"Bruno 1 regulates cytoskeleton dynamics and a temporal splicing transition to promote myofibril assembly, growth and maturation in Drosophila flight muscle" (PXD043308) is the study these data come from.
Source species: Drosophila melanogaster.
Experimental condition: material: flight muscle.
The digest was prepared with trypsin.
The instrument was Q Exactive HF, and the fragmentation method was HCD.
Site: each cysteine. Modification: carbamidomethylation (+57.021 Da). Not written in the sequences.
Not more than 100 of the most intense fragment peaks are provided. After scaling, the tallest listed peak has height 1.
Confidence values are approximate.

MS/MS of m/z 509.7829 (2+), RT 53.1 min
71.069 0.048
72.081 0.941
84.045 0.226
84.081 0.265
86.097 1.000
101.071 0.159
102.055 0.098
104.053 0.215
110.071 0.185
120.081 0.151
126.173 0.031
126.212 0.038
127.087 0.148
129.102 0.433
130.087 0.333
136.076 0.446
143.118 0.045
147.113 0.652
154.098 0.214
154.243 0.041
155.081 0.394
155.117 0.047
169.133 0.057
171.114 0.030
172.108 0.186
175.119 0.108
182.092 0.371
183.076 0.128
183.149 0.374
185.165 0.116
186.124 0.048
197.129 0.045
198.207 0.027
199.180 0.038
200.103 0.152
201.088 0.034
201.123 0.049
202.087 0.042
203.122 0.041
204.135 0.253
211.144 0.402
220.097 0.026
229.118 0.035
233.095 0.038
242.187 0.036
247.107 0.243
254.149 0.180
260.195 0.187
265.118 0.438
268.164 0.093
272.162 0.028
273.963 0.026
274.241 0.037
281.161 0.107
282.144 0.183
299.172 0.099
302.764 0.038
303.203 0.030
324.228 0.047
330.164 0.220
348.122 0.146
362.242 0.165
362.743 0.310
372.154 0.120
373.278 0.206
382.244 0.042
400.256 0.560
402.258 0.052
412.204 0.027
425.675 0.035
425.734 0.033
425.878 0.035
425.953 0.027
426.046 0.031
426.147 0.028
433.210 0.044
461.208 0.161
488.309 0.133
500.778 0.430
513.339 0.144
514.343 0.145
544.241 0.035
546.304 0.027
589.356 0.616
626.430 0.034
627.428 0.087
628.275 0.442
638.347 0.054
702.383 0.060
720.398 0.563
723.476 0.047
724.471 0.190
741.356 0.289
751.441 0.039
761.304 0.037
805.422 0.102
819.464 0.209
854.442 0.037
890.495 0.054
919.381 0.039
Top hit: QAVMTDLLK (0.99)
Mods: none | Formula: C44H79N11O14S | Mass error: -1.6 ppm | Measured neutral mass: 1017.551 Da | Stretches of unproven order: none
Assignments: 72.081 (immonium V) | 84.045 (immonium Q-NH3) | 84.081 (immonium K-NH3) | 86.097 (immonium L/I) | 101.071 (a1) | 104.053 (immonium M) | 129.102 (y1-H2O) | 130.087 (y1-NH3) | 143.118 (internal-AV-CO) | 147.113 (y1) | 171.114 (internal-AV) | 172.108 (a2) | 182.092 (b2-H2O) | 183.076 (b2-NH3) | 200.103 (b2) | 201.123 (internal-DL-CO) | 229.118 (internal-DL) | 233.095 (internal-MT) | 242.187 (y2-H2O) | 260.195 (y2) | 281.161 (b3-H2O) | 282.144 (b3-NH3) | 299.172 (b3) | 330.164 (internal-TDL) | 348.122 (internal-MTD) | 373.278 (y3) | 412.204 (b4-H2O) | 461.208 (internal-MTDL) | 488.309 (y4) | 500.778 (precursor-H2O(2+)) | 589.356 (y5) | 628.275 (b6-H2O) | 702.383 (y6-H2O) | 720.398 (y6) | 741.356 (b7-H2O) | 819.464 (y7) | 854.442 (b8-H2O) | 890.495 (y8)
Likely interfering peptide: EYPLIPVGK [z=2] - 204.135 (y2) | 303.203 (y3) | 400.256 (y4) | 513.339 (y5) | 723.476 (y7)